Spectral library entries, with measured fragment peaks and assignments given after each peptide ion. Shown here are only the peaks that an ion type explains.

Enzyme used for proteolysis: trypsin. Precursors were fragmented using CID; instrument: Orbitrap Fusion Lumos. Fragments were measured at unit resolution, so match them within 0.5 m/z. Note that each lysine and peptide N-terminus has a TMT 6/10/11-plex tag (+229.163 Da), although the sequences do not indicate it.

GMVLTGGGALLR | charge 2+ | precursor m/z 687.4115
287.25 331 b1
390.32 270 a2
418.32 687 b2
429.29 205 y9++
489.25 240 a3
517.37 872 b3
630.38 793 b4
643.43 514 y7
678.44 999 precursor-H2O++
731.36 486 b5
744.39 683 y8
857.51 999 y9
956.50 659 y10
973.51 644 b9
1086.55 602 b10
1087.65 332 y11
1199.71 389 b11
Estimated probability: 0.99